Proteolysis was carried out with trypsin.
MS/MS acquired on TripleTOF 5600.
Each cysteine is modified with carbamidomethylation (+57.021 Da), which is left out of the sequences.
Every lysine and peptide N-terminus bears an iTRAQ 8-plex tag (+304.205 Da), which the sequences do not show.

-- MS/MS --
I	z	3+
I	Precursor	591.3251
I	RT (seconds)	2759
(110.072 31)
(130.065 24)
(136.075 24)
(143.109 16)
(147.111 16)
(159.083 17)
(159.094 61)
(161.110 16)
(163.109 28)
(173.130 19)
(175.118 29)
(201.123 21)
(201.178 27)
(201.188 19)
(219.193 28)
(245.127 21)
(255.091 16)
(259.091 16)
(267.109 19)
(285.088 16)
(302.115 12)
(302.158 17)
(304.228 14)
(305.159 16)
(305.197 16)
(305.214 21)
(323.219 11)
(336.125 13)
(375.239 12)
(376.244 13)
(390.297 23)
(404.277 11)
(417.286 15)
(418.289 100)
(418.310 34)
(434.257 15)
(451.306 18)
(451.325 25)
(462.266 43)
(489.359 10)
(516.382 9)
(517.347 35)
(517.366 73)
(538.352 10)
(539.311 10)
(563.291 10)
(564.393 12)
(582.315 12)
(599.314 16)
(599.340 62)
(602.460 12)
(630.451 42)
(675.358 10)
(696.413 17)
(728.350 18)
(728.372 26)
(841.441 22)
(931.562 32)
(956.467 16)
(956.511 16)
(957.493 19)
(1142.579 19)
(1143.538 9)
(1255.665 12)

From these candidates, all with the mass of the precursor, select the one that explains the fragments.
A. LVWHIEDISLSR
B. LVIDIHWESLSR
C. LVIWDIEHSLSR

Choice C, LVIWDIEHSLSR. The matched b and y ions number 7 for A, 8 for B and 13 for C.

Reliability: near certain, 99%
Assigned peaks:
418.29 b1
517.37 b2
159.09 Imm-W
462.27 y4
630.45 b3
931.56 b5
110.07 Imm-H
175.12 y1
728.37 y6
390.30 a1
841.44 y7
305.21 tag ion
201.12 internal-SL
245.13 y2-NH3
267.11 internal-EH
1142.58 y9
173.13 internal-SL-CO
599.31 y5
956.47 y8
1255.67 y10
302.12 internal-WD
375.24 y3
582.32 y5-NH3
602.46 a3
489.36 a2
563.29 y9-NH3^2